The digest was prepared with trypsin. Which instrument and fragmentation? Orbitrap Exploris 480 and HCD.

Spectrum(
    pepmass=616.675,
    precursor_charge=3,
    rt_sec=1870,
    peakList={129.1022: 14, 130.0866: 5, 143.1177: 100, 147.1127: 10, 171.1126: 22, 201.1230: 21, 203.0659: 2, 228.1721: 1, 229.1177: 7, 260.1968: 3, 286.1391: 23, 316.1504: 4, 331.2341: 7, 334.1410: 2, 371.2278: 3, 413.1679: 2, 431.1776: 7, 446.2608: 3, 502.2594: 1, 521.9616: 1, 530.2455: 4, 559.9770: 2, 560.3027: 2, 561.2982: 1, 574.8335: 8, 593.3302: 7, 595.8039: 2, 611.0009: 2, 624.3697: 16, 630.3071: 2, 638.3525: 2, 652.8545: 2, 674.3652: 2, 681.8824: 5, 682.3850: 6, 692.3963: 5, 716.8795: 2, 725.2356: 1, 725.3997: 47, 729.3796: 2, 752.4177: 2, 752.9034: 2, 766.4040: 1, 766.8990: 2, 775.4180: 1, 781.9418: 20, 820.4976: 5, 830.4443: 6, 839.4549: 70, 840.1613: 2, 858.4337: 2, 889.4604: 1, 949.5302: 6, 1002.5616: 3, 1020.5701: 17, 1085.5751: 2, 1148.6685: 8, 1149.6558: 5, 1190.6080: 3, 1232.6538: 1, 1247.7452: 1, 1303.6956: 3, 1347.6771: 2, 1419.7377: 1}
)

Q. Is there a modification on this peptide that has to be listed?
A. No modification to report.

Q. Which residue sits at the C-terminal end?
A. Lysine [K].

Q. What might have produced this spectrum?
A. GIDISDVKAEKVFDAIK
P(correct): 0.99
Lower-ranked matches: nothing close

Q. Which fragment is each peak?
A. 129.1022 -> y1-H2O | 130.0866 -> y1-NH3 | 143.1177 -> a2 | 147.1127 -> y1 | 171.1126 -> b2 | 201.1230 -> int(IS) | 203.0659 -> int(SD) | 228.1721 -> int(VK) | 229.1177 -> int(ID) | 260.1968 -> y2 | 286.1391 -> b3 | 316.1504 -> int(DIS) | 331.2341 -> y3 | 334.1410 -> int(FDA) | 431.1776 -> int(DISD) | 446.2608 -> y4 | 574.8335 -> y10++ | 593.3302 -> y5 | 611.0009 -> precursor-NH3+++ | 624.3697 -> y11++ | 681.8824 -> y12++ | 682.3850 -> y12++ iso1 | 692.3963 -> y6 | 716.8795 -> y13-NH3++ | 725.3997 -> y13++ | 781.9418 -> y14++ | 820.4976 -> y7 | 830.4443 -> y15-H2O++ | 839.4549 -> y15++ | 949.5302 -> y8 | 1002.5616 -> y9-H2O | 1020.5701 -> y9 | 1148.6685 -> y10 | 1247.7452 -> y11

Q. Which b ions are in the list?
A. b2 and b3.

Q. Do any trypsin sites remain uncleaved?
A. Total missed: 2 (after K8 and K11).

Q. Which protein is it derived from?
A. Trimethylamine methyltransferase (CPZ25_013865, A0A4P9C9U6), residues 387 to 403.

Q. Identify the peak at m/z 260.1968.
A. The peak at m/z 260.1968 is assigned to y2, which represents the last 2 residues (IK), charge 1+.